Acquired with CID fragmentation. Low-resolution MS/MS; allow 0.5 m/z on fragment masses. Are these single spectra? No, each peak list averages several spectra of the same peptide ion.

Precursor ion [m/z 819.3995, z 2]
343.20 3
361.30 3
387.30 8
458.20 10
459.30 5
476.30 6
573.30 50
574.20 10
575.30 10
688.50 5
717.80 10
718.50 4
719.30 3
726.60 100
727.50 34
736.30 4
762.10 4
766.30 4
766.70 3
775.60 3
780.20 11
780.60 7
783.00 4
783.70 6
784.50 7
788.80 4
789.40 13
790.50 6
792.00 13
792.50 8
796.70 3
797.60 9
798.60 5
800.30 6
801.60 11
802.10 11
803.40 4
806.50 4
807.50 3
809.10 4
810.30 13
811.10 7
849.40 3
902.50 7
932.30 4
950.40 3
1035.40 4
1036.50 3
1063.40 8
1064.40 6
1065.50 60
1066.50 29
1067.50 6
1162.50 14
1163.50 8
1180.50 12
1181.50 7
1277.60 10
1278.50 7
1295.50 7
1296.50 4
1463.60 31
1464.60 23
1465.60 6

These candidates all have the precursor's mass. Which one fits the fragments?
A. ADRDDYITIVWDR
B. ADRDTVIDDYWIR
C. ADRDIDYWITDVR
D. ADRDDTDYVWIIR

Option A.

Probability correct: 0.99
Annotation: 726.60 y11++, 1065.50 y8+, 573.30 b5+, 1463.60 b12+, 1066.50 y8+ isotope, 1464.60 b12+ isotope, 1162.50 b10+, 810.30 parent-H2O++, 789.40 y6+, 1180.50 y9+, 574.20 b5+ isotope, 458.20 b4+, 1277.60 y10-H2O+, 1063.40 b9+, 1181.50 y9+ isotope, 902.50 y7+, 1295.50 y10+, 476.30 y3+, 1064.40 b9+ isotope, 790.50 y6+ isotope, 736.30 b6+, 1035.40 a9+, 932.30 b8-H2O+, 1296.50 y10+ isotope, 849.40 b7+, 950.40 b8+, 343.20 b3+